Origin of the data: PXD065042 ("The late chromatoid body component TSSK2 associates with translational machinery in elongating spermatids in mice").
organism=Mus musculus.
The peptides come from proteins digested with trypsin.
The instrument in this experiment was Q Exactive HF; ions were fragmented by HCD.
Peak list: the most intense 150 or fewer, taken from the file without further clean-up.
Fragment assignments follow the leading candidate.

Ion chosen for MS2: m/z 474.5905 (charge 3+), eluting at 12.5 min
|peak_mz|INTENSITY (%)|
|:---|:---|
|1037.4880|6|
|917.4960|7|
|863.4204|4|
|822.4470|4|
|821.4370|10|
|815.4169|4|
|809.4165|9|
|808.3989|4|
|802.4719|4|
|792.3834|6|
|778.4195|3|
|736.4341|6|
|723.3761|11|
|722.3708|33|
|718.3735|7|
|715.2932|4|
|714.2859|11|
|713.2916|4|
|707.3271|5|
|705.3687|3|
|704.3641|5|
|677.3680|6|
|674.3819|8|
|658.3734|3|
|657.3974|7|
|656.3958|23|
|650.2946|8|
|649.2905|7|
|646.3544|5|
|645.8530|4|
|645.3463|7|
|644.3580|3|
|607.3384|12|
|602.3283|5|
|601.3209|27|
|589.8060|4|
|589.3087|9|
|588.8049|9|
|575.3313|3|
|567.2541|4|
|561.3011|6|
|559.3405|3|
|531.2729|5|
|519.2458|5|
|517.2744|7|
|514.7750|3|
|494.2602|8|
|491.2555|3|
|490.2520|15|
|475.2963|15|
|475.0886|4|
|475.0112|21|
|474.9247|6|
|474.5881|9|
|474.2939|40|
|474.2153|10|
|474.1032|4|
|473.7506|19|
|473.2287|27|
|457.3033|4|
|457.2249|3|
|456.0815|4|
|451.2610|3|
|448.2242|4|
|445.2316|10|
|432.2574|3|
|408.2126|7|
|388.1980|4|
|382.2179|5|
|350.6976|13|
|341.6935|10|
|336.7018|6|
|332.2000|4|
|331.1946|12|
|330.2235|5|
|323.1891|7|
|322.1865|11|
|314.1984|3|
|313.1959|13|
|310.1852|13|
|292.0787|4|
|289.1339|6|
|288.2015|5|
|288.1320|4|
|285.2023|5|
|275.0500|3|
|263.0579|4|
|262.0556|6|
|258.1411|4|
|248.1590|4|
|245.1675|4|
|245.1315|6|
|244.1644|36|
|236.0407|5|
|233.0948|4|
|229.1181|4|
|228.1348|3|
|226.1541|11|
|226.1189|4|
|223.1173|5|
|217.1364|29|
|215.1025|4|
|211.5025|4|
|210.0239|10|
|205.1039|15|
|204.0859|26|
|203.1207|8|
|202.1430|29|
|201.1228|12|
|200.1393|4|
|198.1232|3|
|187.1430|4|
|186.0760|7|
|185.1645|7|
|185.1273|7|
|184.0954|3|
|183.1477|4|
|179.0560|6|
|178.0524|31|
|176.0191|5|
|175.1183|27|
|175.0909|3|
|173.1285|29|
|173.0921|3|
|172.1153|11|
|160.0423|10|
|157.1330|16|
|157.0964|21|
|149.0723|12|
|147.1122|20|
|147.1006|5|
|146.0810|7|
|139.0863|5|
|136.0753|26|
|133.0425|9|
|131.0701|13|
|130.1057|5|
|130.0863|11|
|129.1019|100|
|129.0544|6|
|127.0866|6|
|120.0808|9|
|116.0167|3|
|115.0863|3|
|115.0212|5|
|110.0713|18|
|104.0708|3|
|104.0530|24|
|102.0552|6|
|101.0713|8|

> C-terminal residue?
Lysine, i.e. K.

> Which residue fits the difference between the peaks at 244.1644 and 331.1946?
The step is 87.0302; serine (S) has residue mass 87.0320 and matches it.

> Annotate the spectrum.
y(1) +K	147.1122
y(2) +P	244.1644
y(3) +S	331.1946
y(4) +Y	494.2602
y(5) +L	607.3384
y(6) +D	722.3708
y(7) +V	821.4370
b(3) +RGV	313.1959
b(5) +C[Carbamidomethyl]K	601.3209
b(6)(2+) +V	350.6976
b(7) +D	815.4169
b(7)(2+)	408.2126
y(1)-H2O	129.1019
y(1)-NH3	130.0863
y(2)-H2O	226.1541
y(3)-H2O(2+)	157.0964
y(6)-H2O	704.3641
b(6)-H2O(2+)	341.6935
a(3)	285.2023
p(3+)	474.5881
internal VC[Carbamidomethyl]K	388.1980
immonium C(cam)	133.0425
immonium Y	136.0753
y(1)-H2O 13C	130.1057
y(2) 13C	245.1675
b(3) 13C	314.1984
y(3) 13C	332.2000
p(3+) 13C	474.9247
b(5) 13C	602.3283
y(6)-H2O 13C	705.3687
y(6) 13C	723.3761
y(7) 13C	822.4470

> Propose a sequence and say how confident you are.
RGVC[Carbamidomethyl]KVDLYSPK
Conf.: secure

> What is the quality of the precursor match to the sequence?
Error 0.0 ppm vs. calculated m/z 474.5905.

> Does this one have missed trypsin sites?
n = 2; after R1 and K5.

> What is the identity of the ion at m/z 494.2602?
m/z 494.2602 corresponds to y(4), i.e. the last 4 residues (YSPK), charge 1+.

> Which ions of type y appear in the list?
y1, y2, y3, y4, y5, y6 and y7.